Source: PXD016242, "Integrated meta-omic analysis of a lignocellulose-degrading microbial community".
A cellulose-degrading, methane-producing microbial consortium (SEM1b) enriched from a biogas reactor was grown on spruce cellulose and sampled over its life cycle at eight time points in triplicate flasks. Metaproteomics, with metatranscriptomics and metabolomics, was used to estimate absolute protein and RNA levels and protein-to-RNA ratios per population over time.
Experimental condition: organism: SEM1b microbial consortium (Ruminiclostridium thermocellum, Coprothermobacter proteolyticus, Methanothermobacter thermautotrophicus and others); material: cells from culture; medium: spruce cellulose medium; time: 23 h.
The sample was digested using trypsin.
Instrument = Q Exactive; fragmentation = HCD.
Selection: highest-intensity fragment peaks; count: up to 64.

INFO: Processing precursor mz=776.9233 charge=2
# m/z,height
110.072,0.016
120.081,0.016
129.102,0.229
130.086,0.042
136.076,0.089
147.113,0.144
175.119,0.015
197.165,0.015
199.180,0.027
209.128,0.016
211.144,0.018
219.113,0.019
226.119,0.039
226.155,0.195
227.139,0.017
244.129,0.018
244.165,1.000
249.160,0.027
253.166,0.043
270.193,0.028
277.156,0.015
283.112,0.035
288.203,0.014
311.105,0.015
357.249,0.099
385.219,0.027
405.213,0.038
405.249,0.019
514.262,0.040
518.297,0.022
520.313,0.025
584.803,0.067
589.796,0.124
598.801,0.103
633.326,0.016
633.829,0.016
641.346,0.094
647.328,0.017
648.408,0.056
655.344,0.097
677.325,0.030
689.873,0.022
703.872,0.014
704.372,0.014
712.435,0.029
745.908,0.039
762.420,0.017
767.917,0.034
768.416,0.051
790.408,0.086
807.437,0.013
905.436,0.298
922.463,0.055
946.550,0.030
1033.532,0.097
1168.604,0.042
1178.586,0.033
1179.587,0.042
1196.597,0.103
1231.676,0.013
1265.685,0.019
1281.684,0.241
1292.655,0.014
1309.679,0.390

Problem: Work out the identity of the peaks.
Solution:
- 147.113: y1 +K
- 244.165: y2 +P
- 357.249: y3 +L
- 520.313: y4 +Y
- 648.408: y5 +K
- 270.193: b2 +IR
- 385.219: b3 +D
- 514.262: b4 +E
- 677.325: b5 +Y
- 790.408: b6 +L
- 905.436: b7 +D
- 1033.532: b8 +K
- 1196.597: b9 +Y
- 598.801: b9^2+
- 1309.679: b10 +L
- 655.344: b10^2+
- 703.872: b11^2+ +P
- 129.102: y1-H2O
- 130.086: y1-NH3
- 226.155: y2-H2O
- 227.139: y2-NH3
- 633.326: y10-H2O^2+
- 253.166: b2-NH3
- 1178.586: b9-H2O
- 589.796: b9-H2O^2+
- 1292.655: b10-NH3
- 762.420: a6
- 1168.604: a9
- 1281.684: a10
- 767.917: p-H2O^2+
- 768.416: p-NH3^2+
- 211.144: int LP
- 244.129: int DK
- 249.160: int YL-CO
- 277.156: int YL
- 405.249: int KYL
- 136.076: imm(Y)
- 633.829: y10-H2O^2+ isotope
- 704.372: b11^2+ isotope
- 1179.587: b9-H2O isotope

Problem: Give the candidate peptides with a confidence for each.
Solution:
  IRDEYLDKYLPK, probability 0.99